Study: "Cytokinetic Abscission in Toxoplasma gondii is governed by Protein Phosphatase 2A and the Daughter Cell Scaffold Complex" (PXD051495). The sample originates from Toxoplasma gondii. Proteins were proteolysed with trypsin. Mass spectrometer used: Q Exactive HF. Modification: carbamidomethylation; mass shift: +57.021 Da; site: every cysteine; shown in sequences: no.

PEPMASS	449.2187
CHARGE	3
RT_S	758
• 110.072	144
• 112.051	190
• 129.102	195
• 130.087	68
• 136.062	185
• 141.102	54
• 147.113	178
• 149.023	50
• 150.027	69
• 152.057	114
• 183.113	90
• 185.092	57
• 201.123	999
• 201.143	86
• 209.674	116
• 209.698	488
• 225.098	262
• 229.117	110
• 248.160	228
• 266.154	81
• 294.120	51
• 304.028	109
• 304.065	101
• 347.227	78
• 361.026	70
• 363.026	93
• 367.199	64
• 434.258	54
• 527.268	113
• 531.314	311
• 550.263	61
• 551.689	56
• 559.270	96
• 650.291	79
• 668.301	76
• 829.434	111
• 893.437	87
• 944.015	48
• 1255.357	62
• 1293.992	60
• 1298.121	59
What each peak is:
H immonium	110.072
y1-H2O+	129.102
y1-NH3+	130.087
y1+	147.113
internal-PS	185.092
a2+	201.123
internal-SH	225.098
b2+	229.117
y2+	248.160
y3+	347.227
y4+	434.258
y10-CH4SO++	527.268
y5+	531.314
y10-H2O++	550.263
y10++	559.270
b6-H2O+	650.291
b6+	668.301
y8-CH4SO+	829.434
y8+	893.437
ID: DLSHSQM(+15.99)PSVTK 99%
Elemental formula: C55H92N16O21S
Source protein: T-complex protein 1 subunit epsilon (TGME49_202370, S8F368)
Organism: Toxoplasma gondii
Measured neutral mass: 1344.634 Da